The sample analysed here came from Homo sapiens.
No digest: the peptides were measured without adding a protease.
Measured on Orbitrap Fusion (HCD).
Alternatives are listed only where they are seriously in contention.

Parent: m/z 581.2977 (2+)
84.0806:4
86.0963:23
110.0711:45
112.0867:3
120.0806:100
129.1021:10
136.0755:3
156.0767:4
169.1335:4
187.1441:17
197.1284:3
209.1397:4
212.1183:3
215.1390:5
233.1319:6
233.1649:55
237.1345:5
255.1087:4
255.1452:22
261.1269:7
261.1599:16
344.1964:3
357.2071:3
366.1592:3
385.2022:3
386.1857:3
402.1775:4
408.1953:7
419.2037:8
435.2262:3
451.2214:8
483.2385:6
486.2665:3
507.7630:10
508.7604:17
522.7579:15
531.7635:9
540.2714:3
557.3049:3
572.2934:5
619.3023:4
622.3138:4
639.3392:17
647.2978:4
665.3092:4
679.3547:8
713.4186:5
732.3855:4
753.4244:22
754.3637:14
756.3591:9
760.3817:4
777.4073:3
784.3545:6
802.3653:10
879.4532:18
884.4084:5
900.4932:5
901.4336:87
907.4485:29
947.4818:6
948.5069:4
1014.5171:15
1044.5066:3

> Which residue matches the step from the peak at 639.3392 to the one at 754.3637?
Gap: 115.0245 | Match: aspartate (D) | Residue mass: 115.0269

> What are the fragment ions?
y2 (255.1452), y3 (386.1857), y4 (483.2385), y5 (639.3392), y6 (754.3637), y7 (901.4336), y7^2 (451.2214), y8 (1014.5171), y8^2 (507.7630), b2 (261.1599), b5 (679.3547), b7 (907.4485), b8 (1044.5066), b8^2 (522.7579), y2-H2O (237.1345), y5-NH3 (622.3138), y7-NH3 (884.4084), a2 (233.1649), a7 (879.4532), precursor-H2O^2 (572.2934), int PMH (366.1592), int RPM (385.2022), int FDR (419.2037), immonium L/I (86.0963), immonium H (110.0711), immonium R-NH3 (112.0867), immonium F (120.0806)

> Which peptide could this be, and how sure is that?
FLFDRPMHV
Estimated confidence: 99%

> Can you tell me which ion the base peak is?
The annotation at m/z 120.0806 is immonium F, which stands for the immonium ion of phenylalanine.

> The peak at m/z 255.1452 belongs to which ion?
The ion y2 accounts for m/z 255.1452: the last 2 residues (HV), charge 1+.